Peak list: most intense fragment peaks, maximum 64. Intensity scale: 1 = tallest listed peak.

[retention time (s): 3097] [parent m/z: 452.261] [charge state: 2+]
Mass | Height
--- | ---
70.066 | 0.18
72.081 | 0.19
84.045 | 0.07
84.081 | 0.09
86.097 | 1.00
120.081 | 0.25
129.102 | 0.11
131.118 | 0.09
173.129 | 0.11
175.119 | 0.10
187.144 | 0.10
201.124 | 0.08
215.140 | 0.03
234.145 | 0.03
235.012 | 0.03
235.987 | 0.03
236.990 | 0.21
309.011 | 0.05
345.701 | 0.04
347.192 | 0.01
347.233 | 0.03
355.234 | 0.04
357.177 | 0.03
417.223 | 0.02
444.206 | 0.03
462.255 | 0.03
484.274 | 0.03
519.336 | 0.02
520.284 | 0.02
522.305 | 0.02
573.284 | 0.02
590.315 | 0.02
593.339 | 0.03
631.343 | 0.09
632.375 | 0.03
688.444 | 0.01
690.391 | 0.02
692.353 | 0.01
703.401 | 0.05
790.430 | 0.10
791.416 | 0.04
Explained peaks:
234.145	y2 +SK
347.233	y3 +L
462.255	y4 +D
590.315	y5 +Q
703.401	y6 +L
790.430	y7 +S
201.124	b2 +IS
129.102	y1-H2O
573.284	y5-NH3
173.129	a2
357.177	internal-LQD
84.045	Q-NH3 immonium
84.081	K-NH3 immonium
86.097	L/I immonium
Peptide: ISLQDLSK
Match confidence: almost certain
Competing matches: none close
Calculated monoisotopic mass: 902.5073 Da
Intensity explained: 51%
Bonds covered: 6 of 7
Protein: Protein phosphatase 1 regulatory subunit 12C (Ppp1r12c, Q3UMT1)
Position in protein: 358-365
Precursor neutral mass: 902.507 Da

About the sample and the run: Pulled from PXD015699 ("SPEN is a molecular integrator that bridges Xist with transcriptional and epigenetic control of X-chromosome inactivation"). Organism of origin: Mus musculus. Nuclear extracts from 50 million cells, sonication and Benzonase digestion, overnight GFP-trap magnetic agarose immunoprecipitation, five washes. The digest was prepared with trypsin. Data were collected with HCD fragmentation on Q Exactive HF-X.